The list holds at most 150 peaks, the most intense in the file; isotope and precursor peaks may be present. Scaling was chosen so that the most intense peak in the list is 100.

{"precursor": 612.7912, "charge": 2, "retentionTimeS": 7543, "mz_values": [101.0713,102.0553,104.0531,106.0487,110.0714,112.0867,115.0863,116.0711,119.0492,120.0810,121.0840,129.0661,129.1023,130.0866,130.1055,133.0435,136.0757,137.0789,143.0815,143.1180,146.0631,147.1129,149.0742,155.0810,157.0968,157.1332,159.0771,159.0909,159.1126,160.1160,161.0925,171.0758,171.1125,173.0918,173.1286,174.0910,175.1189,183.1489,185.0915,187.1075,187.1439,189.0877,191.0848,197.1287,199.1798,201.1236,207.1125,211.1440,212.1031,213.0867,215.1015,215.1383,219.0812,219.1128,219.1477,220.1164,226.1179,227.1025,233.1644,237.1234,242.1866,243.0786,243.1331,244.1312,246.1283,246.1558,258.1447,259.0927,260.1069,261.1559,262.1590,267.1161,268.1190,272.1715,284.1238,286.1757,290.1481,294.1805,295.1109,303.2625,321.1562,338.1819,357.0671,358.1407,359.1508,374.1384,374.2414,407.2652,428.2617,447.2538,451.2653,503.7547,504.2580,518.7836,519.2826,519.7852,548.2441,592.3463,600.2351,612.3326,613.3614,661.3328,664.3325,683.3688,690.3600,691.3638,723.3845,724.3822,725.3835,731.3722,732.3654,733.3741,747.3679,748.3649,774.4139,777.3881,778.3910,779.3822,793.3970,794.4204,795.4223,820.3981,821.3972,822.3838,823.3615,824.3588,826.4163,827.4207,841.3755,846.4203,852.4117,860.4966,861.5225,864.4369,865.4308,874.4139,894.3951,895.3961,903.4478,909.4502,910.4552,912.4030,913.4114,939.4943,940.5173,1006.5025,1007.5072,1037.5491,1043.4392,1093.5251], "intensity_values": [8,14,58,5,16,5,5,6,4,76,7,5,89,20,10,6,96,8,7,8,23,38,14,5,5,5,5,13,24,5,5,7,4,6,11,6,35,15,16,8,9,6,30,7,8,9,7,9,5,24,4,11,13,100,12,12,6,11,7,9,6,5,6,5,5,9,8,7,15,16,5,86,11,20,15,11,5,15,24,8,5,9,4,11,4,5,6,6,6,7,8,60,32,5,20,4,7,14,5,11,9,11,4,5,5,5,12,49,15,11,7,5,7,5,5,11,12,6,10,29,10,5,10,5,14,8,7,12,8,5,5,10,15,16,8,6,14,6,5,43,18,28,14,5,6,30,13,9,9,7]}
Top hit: MSPDAMNALFK
Estimated probability: 99%
PTMs: none
Molecular formula: C53H85N13O16S2
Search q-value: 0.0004
From protein: Heat shock 70 kDa protein 12A (HSPA12A, O43301)
Position in protein: 443-453
Order not fixed by the main ion series: N7-A8
Assignments:
147.1129  y(1)
294.1805  y(2)
407.2652  y(3)
592.3463  y(5)
723.3845  y(6)
794.4204  y(7)
909.4502  y(8)
1006.5025  y(9)
503.7547  y(9)^2
1093.5251  y(10)
219.0812  b(2)
129.1023  y(1)-H2O
130.0866  y(1)-NH3
777.3881  y(7)-NH3
191.0848  a(2)
284.1238  int. PDA
104.0531  imm(M)
120.0810  imm(F)
121.0840  imm(F) iso1
130.1055  y(1)-H2O iso1
504.2580  y(9)^2 iso1
795.4223  y(7) iso1
910.4552  y(8) iso1
1007.5072  y(9) iso1

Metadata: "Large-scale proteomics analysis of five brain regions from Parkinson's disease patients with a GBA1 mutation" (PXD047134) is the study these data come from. Sampled organism(s): Homo sapiens. Recorded for this sample: material: brain tissue; clinical group: idiopathic Parkinson's disease. Protease: trypsin. MS/MS on Q Exactive HF, fragmentation by HCD.